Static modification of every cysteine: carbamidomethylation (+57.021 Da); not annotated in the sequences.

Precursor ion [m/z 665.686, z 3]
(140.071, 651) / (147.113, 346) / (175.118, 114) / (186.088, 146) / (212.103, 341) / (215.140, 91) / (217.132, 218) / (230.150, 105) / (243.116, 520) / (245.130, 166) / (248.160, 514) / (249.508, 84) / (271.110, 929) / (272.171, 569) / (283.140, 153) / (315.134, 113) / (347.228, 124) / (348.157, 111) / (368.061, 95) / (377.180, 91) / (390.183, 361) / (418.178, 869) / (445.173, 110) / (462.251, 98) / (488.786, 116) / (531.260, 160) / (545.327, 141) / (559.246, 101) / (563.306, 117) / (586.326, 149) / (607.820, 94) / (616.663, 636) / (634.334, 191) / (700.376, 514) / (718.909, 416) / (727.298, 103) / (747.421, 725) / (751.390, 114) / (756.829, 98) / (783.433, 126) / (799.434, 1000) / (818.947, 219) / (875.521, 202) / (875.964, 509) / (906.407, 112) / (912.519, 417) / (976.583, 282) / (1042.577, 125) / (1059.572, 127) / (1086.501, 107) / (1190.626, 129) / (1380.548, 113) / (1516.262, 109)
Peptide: FPNAEFAEITKLATDVTK (confidence 99%)
Mods: none
Formula: C91H143N21O29
Theoretical neutral mass: 1994.0361 Da
Intensity explained: 42%
Backbone bonds with an ion: 15 of 17
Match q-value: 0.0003
Protein match: Albumin (Alb, P02770)
Location: 247-264
Taxon: Rattus norvegicus
Measured neutral mass: 1994.036 Da
Fragment assignments: 147.113 = y1; 217.132 = a2; 230.150 = y2-H2O; 245.130 = b2; 248.160 = y2; 283.140 = internal-PNA; 347.228 = y3; 348.157 = internal-AEF; 462.251 = y4; 488.786 = y9++; 531.260 = a5; 545.327 = y10++; 559.246 = b5; 563.306 = y5; 616.663 = y17+++; 634.334 = y6; 718.909 = y13++; 747.421 = y7; 783.433 = y14++; 818.947 = y15++; 875.521 = y8; 875.964 = y16++; 906.407 = b8; 976.583 = y9

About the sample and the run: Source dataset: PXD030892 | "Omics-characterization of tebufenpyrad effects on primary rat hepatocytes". The sample was obtained from Rattus norvegicus. The sample: treatment: vehicle (DMSO); dose: 0 µM (1% DMSO); time: 24 h. Digestion: trypsin. Measured on Q Exactive.